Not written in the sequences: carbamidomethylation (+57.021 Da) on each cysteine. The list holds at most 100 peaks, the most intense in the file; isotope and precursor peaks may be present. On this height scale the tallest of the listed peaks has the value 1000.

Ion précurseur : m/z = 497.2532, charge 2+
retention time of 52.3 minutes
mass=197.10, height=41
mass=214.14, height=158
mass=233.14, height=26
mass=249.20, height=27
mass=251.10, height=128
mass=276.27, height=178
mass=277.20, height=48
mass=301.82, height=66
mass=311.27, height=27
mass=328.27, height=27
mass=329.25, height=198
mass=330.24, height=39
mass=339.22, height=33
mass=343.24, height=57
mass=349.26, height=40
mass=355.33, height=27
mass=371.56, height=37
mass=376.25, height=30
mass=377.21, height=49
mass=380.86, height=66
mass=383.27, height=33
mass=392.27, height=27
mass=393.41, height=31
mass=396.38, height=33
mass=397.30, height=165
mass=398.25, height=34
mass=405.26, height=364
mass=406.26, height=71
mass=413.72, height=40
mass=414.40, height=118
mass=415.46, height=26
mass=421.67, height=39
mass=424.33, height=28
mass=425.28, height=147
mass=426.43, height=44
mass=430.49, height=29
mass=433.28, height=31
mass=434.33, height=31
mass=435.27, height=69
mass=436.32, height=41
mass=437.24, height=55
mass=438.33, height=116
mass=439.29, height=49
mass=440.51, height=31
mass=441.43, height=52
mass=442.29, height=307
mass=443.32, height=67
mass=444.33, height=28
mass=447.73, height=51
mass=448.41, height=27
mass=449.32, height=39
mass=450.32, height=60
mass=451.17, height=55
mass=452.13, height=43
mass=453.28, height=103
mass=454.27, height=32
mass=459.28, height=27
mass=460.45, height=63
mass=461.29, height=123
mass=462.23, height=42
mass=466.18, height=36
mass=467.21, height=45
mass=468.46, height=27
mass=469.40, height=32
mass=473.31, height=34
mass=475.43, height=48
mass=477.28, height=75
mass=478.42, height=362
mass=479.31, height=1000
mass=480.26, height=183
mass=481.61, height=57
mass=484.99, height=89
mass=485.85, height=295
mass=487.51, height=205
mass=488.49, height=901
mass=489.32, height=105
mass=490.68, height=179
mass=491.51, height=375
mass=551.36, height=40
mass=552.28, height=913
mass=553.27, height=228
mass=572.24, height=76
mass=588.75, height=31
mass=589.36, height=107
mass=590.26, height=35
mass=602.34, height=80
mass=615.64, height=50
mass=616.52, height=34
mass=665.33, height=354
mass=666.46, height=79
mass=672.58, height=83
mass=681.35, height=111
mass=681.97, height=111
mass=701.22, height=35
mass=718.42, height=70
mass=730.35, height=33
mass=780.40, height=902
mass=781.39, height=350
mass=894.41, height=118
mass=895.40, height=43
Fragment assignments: y2 +TR at 276.27; y3 +E at 405.26; y4 +F at 552.28; y5 +L at 665.33; y6 +D at 780.40; y7 +N at 894.41; b2 +VN at 214.14; b3 +D at 329.25; b4 +L at 442.29; b5 +F at 589.36; b6 +E at 718.42; b2-NH3 at 197.10; b4-H2O at 424.33; b4-NH3 at 425.28; b5-NH3 at 572.24; parent-H2O++ at 488.49; y3 M+1 at 406.26; b4-NH3 M+1 at 426.43; b4 M+1 at 443.32; y4 M+1 at 553.27; b5 M+1 at 590.26; y5 M+1 at 666.46; y6 M+1 at 781.39; y7 M+1 at 895.40
Peptide call: VNDLFETR
Match probability: 99%
Modifications: none
Molecular formula: C43H68N12O15
Calculated mass: 992.4927 Da
Error: -0.9 ppm
Bond coverage: 6 of 7
Taxon: Borreliella burgdorferi
Observed mass: 992.492 Da
Order taken from the database: T7-R8

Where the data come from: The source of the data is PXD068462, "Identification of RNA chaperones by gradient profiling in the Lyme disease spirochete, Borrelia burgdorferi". Sample: Borreliella burgdorferi. Experimental condition: run type: fraction series; strain: B31-5A4; material: cell lysate; medium: BSK-II medium; extract: glycerol gradient 10-40% fraction; fraction: fraction 5. The digesting enzyme was trypsin. How were the spectra acquired? On LTQ Orbitrap Velos, using CID. Low-resolution MS/MS; allow 0.5 m/z on fragment masses.